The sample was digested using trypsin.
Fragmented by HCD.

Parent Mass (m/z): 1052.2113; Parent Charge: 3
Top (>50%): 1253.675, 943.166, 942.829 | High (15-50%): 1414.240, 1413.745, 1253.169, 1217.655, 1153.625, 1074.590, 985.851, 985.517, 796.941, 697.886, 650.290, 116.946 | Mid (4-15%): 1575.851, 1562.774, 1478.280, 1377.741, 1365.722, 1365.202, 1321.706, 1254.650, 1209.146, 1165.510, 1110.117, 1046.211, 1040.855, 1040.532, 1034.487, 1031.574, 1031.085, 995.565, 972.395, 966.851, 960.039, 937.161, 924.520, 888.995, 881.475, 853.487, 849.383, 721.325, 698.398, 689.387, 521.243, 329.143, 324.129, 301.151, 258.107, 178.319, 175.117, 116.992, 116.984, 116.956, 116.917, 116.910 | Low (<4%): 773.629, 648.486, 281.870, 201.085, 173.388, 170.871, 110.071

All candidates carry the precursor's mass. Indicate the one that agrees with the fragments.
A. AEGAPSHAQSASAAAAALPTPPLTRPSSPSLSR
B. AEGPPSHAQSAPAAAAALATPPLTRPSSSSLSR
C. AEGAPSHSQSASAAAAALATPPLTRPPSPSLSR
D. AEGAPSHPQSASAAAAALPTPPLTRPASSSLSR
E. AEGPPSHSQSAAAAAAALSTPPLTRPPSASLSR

Choice A, AEGAPSHAQSASAAAAALPTPPLTRPSSPSLSR.

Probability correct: 99%
Ions assigned:
110.071 → imm H
175.117 → y1+
201.085 → b2+
258.107 → b3+
301.151 → a4+
329.143 → b4+
521.243 → int. PSHAQ
650.290 → b7+
689.387 → y13-NH3++
697.886 → y13++
721.325 → b8+
796.941 → y15++
849.383 → b9+
853.487 → y16++
888.995 → y17++
924.520 → y18++
960.039 → y19++
985.517 → y31+++
985.851 → y31+++ iso1
995.565 → y20++
1031.085 → y21++
1046.211 → prec-H2O+++
1074.590 → y22++
1110.117 → y23++
1153.625 → y24++
1165.510 → b13+
1209.146 → y25-NH3++
1217.655 → y25++
1253.169 → y26++
1253.675 → y26++ iso1
1321.706 → y27++
1365.202 → y28++
1377.741 → y13-NH3+
1413.745 → y29++
1414.240 → y29++ iso1
1562.774 → b18+
1575.851 → y15-NH3+